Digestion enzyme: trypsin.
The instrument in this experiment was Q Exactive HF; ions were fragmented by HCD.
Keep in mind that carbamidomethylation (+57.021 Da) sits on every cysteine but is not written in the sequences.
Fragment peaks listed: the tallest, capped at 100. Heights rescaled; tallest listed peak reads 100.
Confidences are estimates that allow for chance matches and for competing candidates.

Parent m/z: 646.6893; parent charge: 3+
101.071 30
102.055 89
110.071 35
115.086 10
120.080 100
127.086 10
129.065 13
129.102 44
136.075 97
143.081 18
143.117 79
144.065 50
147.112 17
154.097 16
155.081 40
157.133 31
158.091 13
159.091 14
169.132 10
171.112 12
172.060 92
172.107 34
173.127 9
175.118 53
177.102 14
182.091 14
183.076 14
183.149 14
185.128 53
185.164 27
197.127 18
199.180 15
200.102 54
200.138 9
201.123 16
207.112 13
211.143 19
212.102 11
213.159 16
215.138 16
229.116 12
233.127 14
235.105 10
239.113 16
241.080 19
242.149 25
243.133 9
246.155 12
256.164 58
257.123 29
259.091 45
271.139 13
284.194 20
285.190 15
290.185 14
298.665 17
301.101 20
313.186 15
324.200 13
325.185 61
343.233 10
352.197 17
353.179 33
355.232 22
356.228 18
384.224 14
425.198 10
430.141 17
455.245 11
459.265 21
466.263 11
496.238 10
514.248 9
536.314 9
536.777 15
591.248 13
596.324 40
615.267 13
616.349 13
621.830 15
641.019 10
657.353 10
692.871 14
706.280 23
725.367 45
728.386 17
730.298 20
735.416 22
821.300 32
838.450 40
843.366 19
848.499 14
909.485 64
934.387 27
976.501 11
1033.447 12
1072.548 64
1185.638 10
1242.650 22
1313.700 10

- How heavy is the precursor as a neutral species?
  1937.046 Da = 3 × (m/z − 1.00728).

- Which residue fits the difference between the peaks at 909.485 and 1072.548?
  The match is tyrosine (Y): gap 163.063, residue mass 163.063.

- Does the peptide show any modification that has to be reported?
  Nope.

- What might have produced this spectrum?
  QAGILAAAGLYALEHNVAR, probability 99%

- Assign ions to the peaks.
  101.07 = a1; 102.06 = Imm-E; 110.07 = Imm-H; 136.08 = Imm-Y; 158.09 = y1-NH3; 172.11 = a2; 175.12 = y1; 182.09 = b2-H2O; 183.08 = b2-NH3; 200.10 = b2; 239.11 = b3-H2O; 242.15 = internal AGI; 246.16 = y2; 256.16 = internal LAA; 257.12 = b3; 271.14 = internal AAAG; 284.19 = internal GIL; 298.67 = y5++; 313.19 = internal AAGL; 352.20 = b4-H2O; 353.18 = b4-NH3; 355.23 = internal AGIL; 455.25 = y8++; 459.27 = y4; 466.26 = b5-NH3; 536.31 = b6-H2O; 536.78 = y9++; 596.32 = y5; 621.83 = y11++; 657.35 = y12++; 692.87 = y13++; 725.37 = y6; 728.39 = y14++; 735.42 = b9-H2O; 838.45 = y7; 848.50 = b10-H2O; 909.49 = y8; 1072.55 = y9; 1185.64 = y10; 1242.65 = y11; 1313.70 = y12

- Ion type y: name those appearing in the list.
  y1, y2, y4, y5, y6, y7, y8, y9, y10, y11, y12, y13 and y14.

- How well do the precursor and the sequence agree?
  The m/z calculates to 646.6900, so the error is -1.1 ppm.

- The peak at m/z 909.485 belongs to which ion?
  m/z 909.485 is assigned as y8, that is, the last 8 residues (ALEHNVAR), charge 1+.